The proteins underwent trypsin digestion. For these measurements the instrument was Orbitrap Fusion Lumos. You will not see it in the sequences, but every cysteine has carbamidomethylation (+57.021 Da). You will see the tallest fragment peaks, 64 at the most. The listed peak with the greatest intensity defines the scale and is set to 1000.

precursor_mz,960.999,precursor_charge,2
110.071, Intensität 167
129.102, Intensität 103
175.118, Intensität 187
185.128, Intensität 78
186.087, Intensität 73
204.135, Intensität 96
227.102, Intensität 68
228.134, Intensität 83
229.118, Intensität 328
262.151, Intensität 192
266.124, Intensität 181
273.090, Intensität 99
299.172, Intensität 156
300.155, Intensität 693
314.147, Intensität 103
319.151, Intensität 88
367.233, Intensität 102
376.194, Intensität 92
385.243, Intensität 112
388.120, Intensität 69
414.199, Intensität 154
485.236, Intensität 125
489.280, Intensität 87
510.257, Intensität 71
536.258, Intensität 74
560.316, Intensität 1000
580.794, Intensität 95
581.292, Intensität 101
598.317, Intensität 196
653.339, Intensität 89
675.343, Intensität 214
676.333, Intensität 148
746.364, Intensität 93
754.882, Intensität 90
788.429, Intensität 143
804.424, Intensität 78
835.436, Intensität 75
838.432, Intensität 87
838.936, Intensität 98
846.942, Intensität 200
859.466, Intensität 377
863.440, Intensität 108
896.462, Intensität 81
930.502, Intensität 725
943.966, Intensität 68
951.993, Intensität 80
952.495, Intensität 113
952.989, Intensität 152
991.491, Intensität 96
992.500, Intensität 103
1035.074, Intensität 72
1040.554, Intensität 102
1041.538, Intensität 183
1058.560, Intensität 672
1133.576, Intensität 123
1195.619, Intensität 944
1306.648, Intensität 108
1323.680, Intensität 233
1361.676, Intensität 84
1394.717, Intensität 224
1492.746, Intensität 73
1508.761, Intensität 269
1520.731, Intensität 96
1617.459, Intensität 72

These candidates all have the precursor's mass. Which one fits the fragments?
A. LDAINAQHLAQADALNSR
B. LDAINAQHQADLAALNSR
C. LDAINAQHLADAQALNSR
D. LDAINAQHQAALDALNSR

Answer D: LDAINAQHQAALDALNSR.

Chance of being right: 99%
Ion assignments:
imm. H 110.071
y(1) 175.118
int AI 185.128
int NA 186.087
int IN 228.134
b(2) 229.118
y(2) 262.151
int QH 266.124
int AIN 299.172
b(3) 300.155
int NAQ 314.147
y(3) 376.194
int DAIN 414.199
y(4) 489.280
b(5)-NH3 510.257
y(5) 560.316
b(6)-NH3 581.292
b(6) 598.317
y(12)-H2O++ 653.339
y(6) 675.343
y(14)-NH3++ 746.364
y(14)++ 754.882
y(7) 788.429
y(16)-NH3++ 838.432
y(16)-NH3++ 13C 838.936
y(16)++ 846.942
y(8) 859.466
b(8) 863.440
y(9) 930.502
precursor-H2O++ 951.993
precursor-NH3++ 952.495
precursor-NH3++ 13C 952.989
b(9) 991.491
b(9) 13C 992.500
y(10)-H2O 1040.554
y(10)-NH3 1041.538
y(10) 1058.560
b(11) 1133.576
y(11) 1195.619
y(12)-NH3 1306.648
y(12) 1323.680
b(13) 1361.676
y(13) 1394.717
y(14) 1508.761